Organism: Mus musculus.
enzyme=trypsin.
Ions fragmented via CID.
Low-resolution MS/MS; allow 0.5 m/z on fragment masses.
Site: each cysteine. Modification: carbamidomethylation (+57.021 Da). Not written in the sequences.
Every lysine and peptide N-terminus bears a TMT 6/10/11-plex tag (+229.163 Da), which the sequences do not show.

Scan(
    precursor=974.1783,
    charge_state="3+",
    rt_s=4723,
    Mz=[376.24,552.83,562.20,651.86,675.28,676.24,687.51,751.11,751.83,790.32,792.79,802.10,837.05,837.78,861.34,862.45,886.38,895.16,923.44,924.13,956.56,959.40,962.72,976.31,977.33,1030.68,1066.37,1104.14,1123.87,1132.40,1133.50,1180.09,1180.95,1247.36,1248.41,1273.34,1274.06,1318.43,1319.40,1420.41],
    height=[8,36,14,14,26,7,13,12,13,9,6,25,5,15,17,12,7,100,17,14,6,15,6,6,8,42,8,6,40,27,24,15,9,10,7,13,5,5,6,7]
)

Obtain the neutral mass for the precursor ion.
Mass (neutral) 2919.513 Da, computed as (m/z − 1.00728) × 3.

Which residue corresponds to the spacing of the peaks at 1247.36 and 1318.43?
They sit 71.07 apart, and that matches alanine (A) (residue mass 71.04).

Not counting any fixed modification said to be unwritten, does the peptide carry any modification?
Negative.

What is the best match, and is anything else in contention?
NRAPTGYDVVAQTADGVDADLWK
Est. probability: 99%

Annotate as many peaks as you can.
562.20 is y2, 675.28 is y3, 790.32 is y4, 861.34 is y5, 976.31 is y6, 1132.40 is y8, 1247.36 is y9, 1318.43 is y10, 552.83 is b8++, 651.86 is b10++, 687.51 is b11++, 751.83 is b12++, 802.10 is b13++, 837.78 is b14++, 895.16 is b15++, 923.44 is b16++, 1030.68 is b18++, 1066.37 is b19++, 1123.87 is b20++, 1180.09 is b21++, 1273.34 is b22++, 959.40 is y6-NH3, 792.79 is b13-H2O++, 376.24 is y1 or b5-H2O++, 676.24 is y3 iso1, 862.45 is y5 iso1, 1133.50 is y8 iso1, 1248.41 is y9 iso1

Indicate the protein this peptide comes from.
Multivesicular body subunit 12B (Mvb12b, Q6KAU4), residues 58 to 80.

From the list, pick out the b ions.
b8, b10, b11, b12, b13, b14, b15, b16, b18, b19, b20, b21 and b22.